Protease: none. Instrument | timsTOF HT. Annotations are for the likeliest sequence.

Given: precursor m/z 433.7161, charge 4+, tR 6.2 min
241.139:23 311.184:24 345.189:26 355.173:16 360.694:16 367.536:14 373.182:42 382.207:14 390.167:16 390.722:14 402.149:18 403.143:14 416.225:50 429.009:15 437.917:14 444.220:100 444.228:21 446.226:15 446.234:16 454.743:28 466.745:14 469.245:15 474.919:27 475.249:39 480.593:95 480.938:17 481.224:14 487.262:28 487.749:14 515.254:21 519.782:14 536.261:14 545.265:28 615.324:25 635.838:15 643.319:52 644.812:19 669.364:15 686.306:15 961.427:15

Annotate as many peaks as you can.
402.149: y3
686.306: y5
961.427: y7
481.224: y7++
545.265: y8++
644.812: y10++
373.182: b3
444.220: b4
515.254: b5
643.319: b6
444.228: b11+++
536.261: y8-H2O++
355.173: b3-H2O
345.189: a3
416.225: a4
487.262: a5
615.324: a6

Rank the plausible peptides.
RESAAQKFQRQHMD (secure)